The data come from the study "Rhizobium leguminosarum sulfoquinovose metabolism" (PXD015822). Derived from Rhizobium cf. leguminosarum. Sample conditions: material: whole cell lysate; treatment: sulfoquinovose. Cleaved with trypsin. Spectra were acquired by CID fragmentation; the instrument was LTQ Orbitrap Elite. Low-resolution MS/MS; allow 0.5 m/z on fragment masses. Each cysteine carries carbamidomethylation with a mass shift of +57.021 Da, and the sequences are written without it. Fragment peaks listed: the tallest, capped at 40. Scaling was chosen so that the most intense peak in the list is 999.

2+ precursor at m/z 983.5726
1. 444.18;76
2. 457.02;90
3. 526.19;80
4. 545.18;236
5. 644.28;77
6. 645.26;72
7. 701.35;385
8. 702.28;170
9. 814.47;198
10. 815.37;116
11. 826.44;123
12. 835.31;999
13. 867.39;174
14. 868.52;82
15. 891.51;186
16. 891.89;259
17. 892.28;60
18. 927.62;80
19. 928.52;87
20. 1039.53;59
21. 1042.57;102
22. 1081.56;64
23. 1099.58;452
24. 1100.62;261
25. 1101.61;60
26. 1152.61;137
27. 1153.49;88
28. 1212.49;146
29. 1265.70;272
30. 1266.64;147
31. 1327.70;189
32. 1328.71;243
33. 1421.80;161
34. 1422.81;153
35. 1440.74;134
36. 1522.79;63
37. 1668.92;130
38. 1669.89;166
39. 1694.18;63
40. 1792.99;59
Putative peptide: ALLPMIDIGDIIGVTGIVR
Probability: 99%
Formula: C89H156N22O25S | Precursor mass error: -1.3 ppm | Bonds covered: 12 of 18 | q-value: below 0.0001 | Observed mass: 1965.131 Da | Stretches of unproven order: A1-L2, P4-M5, D7-I8, G16-R19
Identified fragments: y4 at 444.18, b5 at 526.19, y5 at 545.18, y6 at 644.28, y7 at 701.35, y7 M+1 at 702.28, y8 at 814.47, y8 M+1 at 815.37, y16++ at 835.31, b8 at 867.39, b8 M+1 at 868.52, y17++ at 891.89, y9 at 927.62, b10 at 1039.53, y10 at 1042.57, y11-H2O at 1081.56, y11 at 1099.58, y11 M+1 at 1100.62, b11 at 1152.61, b11 M+1 at 1153.49, b12 at 1265.70, b12 M+1 at 1266.64, y13 at 1327.70, b14 at 1421.80, y14 at 1440.74, b15 at 1522.79, y16 at 1668.92, y16 M+1 at 1669.89